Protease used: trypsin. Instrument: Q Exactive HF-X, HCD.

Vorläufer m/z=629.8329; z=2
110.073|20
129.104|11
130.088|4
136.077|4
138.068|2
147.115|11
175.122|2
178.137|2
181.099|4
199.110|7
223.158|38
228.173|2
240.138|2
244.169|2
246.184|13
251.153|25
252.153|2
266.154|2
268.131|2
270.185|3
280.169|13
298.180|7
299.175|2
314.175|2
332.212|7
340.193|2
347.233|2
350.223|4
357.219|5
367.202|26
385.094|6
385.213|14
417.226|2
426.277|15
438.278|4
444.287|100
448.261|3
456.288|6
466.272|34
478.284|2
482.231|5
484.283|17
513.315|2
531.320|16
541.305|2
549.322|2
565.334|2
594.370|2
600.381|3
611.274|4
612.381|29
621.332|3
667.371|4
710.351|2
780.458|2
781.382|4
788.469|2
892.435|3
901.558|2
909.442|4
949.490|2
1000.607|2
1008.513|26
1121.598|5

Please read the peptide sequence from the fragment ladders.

Neutral mass 1257.651 Da (precursor m/z 629.8329, 2+).

y series, C-terminal residue first, counted from water plus a proton (19.018):
y1 147.115: +128.097 = K
y3 367.202: +220.087 = a gap that fits G + Y (order open)
y4 482.231: +115.029 = D
y5 611.274: +129.043 = E
y6 710.351: +99.077 = V
y7 781.382: +71.031 = A
y8 909.442: +128.060 = Q
y9 1008.513: +99.071 = V
y10 1121.598: +113.085 = L/I
Mass difference, last y ion to MH+: 137.06 = H

b ions in order from the N-terminus, measured from a proton (1.007):
b2 251.153: +250.146 = a gap that fits H + L/I (order open)
b3 350.223: +99.070 = V
b4 478.284: +128.061 = Q
b5 549.322: +71.038 = A
b? 949.490: +400.168 = a gap, not read here
Subtracting water and the last b ion from MH+: 291.16 = a gap that fits K + Y (order open)

Given the precursor mass, the b ion at 949.490 and the y ion at 367.202 break bonds that are 57.03 apart: G
Given the precursor mass, the b ion at 949.490 and the y ion at 147.115 break bonds that are 163.06 apart: Y

The sequence assigned to this spectrum is HIVQAVEDGYK, and its computed mass is 1257.635 Da. The steps do not tell L from I, so the letters chosen there are not shown by the ladders.

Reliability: 0.99
Peaks accounted for: 223.16 -> a2, 367.20 -> y3, 1008.51 -> y9, 251.15 -> b2, 110.07 -> imm H, 147.12 -> y1, 129.10 -> y1-H2O, 332.21 -> b3-H2O, 1121.60 -> y10, 482.23 -> y4, 781.38 -> y7, 130.09 -> y1-NH3, 350.22 -> b3, 909.44 -> y8, 136.08 -> imm Y, 611.27 -> y5, 549.32 -> b5, 299.18 -> int(VQA), 710.35 -> y6, 949.49 -> b9, 478.28 -> b4